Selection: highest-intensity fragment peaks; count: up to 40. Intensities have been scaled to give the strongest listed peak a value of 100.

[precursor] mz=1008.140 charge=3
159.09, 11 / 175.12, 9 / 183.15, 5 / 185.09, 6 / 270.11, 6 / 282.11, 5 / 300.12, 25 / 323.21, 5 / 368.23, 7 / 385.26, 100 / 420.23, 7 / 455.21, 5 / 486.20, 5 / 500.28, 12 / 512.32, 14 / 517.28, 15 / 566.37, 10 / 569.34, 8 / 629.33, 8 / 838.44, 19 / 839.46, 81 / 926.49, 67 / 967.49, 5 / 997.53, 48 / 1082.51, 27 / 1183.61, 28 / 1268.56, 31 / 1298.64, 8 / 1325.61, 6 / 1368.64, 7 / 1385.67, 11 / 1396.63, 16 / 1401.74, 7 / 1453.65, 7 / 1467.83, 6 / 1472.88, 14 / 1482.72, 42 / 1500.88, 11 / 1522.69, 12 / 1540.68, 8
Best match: LRLEGPGDEDADGAGSPSDWASPLEDPLR, 0.99
Elemental formula: C128H196N36O49
Theoretical neutral mass: 3021.3952 Da
Intensity explained: 90%
Bond coverage: 20 of 28
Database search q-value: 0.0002
Neutral mass: 3021.398 Da
Explained peaks: 175.12: y(1) | 385.26: y(3) | 500.28: y(4) | 629.33: y(5) | 839.46: y(7) | 420.23: y(7) 2+ | 926.49: y(8) | 997.53: y(9) | 1183.61: y(10) | 1298.64: y(11) | 1385.67: y(12) | 1482.72: y(13) | 512.32: b(4) | 569.34: b(5) | 838.44: b(8) | 967.49: b(9) | 1082.51: b(10) | 1268.56: b(12) | 1325.61: b(13) | 1396.63: b(14) | 1453.65: b(15) | 1540.68: b(16) | 368.23: y(3)-NH3 | 1368.64: y(12)-NH3 | 1522.69: b(16)-H2O | 185.09: SP internal | 270.11: PGD internal | 282.11: PSD-H2O internal | 300.12: PSD internal | 455.21: PLED internal | 486.20: PSDW internal | 159.09: imm W

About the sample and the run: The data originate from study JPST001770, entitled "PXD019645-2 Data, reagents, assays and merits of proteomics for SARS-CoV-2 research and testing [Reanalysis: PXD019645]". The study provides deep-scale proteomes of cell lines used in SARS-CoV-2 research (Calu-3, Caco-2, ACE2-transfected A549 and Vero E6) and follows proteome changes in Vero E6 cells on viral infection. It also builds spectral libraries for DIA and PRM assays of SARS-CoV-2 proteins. Cell line proteomes, deep-scale with peptide fractionation; LC-MS/MS on an Orbitrap Fusion Lumos; reanalysed with MaxQuant. Digest: trypsin. The instrument used was Orbitrap Fusion Lumos.